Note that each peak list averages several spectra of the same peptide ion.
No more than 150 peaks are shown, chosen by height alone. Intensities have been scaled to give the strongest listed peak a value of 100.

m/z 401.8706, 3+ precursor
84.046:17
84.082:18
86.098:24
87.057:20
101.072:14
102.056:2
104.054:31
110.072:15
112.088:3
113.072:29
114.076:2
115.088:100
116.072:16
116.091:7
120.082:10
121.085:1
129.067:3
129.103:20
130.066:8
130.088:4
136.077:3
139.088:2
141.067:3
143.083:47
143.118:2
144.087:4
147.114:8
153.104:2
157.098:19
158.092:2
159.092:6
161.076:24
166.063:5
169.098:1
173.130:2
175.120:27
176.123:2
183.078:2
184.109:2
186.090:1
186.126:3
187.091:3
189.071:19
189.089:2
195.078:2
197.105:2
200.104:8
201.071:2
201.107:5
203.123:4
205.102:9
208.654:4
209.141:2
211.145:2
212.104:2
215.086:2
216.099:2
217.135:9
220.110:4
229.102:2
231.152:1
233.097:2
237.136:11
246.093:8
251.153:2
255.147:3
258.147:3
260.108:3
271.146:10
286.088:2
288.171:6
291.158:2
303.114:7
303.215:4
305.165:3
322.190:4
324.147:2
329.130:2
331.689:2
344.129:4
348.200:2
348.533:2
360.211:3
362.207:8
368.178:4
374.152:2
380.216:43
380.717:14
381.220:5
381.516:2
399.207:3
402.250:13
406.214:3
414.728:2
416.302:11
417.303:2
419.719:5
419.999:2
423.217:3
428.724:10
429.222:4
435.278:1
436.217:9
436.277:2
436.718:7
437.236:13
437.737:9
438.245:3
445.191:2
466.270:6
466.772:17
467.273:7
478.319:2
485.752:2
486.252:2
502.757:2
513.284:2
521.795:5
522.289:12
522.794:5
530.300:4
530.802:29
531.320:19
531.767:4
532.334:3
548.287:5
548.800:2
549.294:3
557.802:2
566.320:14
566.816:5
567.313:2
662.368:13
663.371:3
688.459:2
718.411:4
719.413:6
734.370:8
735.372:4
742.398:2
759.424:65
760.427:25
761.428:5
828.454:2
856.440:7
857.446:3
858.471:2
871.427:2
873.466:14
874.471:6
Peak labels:
y1 +R 175.120
y2 +K 303.215
y3 +L 416.302
y3++ 208.654
y5 +MD 662.368
y5++ 331.689
y6 +P 759.424
y6++ 380.216
y7 +N 873.466
y7++ 437.236
y8++ +M 502.757
b2 +AA 143.083
b3 +G 200.104
b5 +MN 445.191
y1-NH3 158.092
y6-NH3 742.398
y7-NH3 856.440
y7-NH3++ 428.724
a2 115.088
internal AG-CO 101.072
internal AG 129.067
internal GM-CO 161.076
internal NP-CO 184.109
internal GM 189.071
internal PM-CO 201.107
internal NP 212.104
internal PM 229.102
internal MN 246.093
internal AGM 260.108
internal GMN 303.114
internal PMD 344.129
internal AGMN 374.152
Imm-K-NH3 84.082
Imm-L/I 86.098
Imm-N 87.057
Imm-M 104.054
Imm-R-NH3 112.088
a2 isotope 116.091
b2 isotope 144.087
y1 isotope 176.123
y6++ isotope 380.717
y6++ 2nd isotope 381.220
y3 isotope 417.303
y7-NH3++ isotope 429.222
y7++ isotope 437.737
y7++ 2nd isotope 438.245
y5 isotope 663.371
y6 isotope 760.427
y6 2nd isotope 761.428
y7-NH3 isotope 857.446
y7 isotope 874.471
Suggested sequence: AAGMNPMDLKR, very high
Modifications: none; Molecular formula: C49H86N16O15S2; Backbone bonds with an ion: 8 of 10; Source protein: Chaperonin GroEL (groEL, P0A6F5); Position in protein: 108-118; Residues whose order the peaks leave open: M7-D8

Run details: Sample organism: Escherichia coli. The data were collected using HCD fragmentation.